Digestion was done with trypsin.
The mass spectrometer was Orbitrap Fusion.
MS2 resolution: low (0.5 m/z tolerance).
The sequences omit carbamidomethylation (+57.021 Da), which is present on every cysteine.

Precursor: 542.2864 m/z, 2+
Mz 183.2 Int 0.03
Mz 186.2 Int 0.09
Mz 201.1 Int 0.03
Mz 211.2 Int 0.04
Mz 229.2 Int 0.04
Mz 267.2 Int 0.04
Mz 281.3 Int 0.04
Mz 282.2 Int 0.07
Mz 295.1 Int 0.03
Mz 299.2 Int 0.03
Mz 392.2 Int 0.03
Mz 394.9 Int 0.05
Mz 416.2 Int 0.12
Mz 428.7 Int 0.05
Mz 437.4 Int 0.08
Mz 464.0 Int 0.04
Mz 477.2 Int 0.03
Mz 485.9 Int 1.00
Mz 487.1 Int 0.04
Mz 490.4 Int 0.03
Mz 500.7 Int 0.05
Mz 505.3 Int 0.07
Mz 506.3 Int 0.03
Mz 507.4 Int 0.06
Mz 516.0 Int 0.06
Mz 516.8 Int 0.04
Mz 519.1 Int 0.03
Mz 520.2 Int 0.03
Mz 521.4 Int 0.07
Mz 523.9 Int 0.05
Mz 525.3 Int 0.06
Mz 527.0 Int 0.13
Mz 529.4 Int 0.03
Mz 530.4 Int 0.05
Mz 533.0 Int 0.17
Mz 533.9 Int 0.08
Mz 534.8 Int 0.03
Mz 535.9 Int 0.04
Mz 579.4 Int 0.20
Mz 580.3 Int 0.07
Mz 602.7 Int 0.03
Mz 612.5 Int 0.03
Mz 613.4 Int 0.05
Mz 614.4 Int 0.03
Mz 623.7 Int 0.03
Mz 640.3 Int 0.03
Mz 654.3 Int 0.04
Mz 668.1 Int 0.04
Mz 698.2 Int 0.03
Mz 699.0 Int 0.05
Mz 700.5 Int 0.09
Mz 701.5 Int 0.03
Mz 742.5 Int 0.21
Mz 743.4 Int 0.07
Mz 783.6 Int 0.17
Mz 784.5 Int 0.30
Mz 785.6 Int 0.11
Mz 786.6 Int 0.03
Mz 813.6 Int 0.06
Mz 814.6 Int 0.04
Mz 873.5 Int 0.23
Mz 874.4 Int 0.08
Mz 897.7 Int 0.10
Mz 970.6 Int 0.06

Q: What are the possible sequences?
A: LPMYYGLAR
Assignment confidence: 0.99

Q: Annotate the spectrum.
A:
183.2: a2
211.2: b2
229.2: y2-NH3
416.2: y4
485.9: y8²⁺
505.3: b4
506.3: b4 13C
579.4: y5
580.3: y5 13C
742.5: y6
743.4: y6 13C
873.5: y7
874.4: y7 13C
970.6: y8

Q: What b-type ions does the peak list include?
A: b2 and b4.

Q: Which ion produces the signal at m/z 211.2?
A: The ion b2 gives the peak at m/z 211.2; it corresponds to the first 2 residues (LP), charge 1+.

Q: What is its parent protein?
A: dTDP-4-amino-4,6-dideoxy-D-glucose transaminase (B2M23_10795, A0AAC9QUS7), residues 352 to 360 (other genes whose proteins hold it: 1).

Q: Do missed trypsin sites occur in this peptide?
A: Missed sites: 0.